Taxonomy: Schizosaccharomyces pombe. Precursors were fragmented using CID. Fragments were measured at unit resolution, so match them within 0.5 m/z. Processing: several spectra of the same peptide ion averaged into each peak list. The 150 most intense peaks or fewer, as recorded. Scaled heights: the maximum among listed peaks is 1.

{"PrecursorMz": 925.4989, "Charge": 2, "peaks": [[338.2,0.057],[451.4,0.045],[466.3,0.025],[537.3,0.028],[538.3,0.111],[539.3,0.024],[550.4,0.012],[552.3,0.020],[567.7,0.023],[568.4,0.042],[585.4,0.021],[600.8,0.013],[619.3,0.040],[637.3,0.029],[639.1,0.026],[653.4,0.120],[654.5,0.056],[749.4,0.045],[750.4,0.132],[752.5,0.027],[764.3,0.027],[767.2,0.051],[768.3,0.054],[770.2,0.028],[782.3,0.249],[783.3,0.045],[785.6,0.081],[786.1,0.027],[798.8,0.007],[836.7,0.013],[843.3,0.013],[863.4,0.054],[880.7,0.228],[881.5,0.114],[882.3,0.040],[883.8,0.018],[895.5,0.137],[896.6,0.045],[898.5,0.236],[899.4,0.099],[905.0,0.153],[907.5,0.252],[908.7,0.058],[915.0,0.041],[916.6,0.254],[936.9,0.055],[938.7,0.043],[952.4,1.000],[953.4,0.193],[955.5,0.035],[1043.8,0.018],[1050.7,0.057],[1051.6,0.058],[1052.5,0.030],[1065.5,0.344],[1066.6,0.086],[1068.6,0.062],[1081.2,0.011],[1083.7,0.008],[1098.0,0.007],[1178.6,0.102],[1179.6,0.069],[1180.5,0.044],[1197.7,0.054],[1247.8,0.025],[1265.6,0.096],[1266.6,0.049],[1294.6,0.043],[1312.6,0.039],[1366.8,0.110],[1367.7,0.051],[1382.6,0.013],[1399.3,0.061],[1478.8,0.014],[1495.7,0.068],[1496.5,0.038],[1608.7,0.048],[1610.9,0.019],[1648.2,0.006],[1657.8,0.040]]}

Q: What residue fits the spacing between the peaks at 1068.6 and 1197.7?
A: Taking the difference yields 129.1, in agreement with glutamate (E), residue mass 129.0.

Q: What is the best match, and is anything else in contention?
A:
* QLLETSLIGLEDSIYR 0.99

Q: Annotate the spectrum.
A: 466.3 = b4-H2O, 538.3 = y4, 539.3 = y4 iso1, 568.4 = b5-NH3, 585.4 = b5, 653.4 = y5, 654.5 = y5 iso1, 764.3 = y6-H2O, 768.3 = b7-NH3, 782.3 = y6, 783.3 = y6 iso1, 785.6 = b7, 895.5 = y7, 896.6 = y7 iso1, 898.5 = b8, 899.4 = b8 iso1, 916.6 = prec-H2O 2+, 952.4 = y8, 953.4 = y8 iso1, 955.5 = b9, 1050.7 = b10-H2O, 1051.6 = b10-NH3, 1052.5 = b10-NH3 iso1, 1065.5 = y9, 1066.6 = y9 iso1, 1068.6 = b10, 1178.6 = y10, 1197.7 = b11, 1265.6 = y11, 1266.6 = y11 iso1, 1294.6 = b12-H2O, 1312.6 = b12, 1366.8 = y12, 1367.7 = y12 iso1, 1657.8 = b15-H2O

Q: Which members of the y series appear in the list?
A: y4, y5, y6, y7, y8, y9, y10, y11 and y12.

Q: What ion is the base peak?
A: m/z 952.4 = y8; the last 8 residues (GLEDSIYR), charge 1+.

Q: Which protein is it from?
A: Chromatin modification-related protein eaf6 (eaf6, O14240), residues 33 to 48.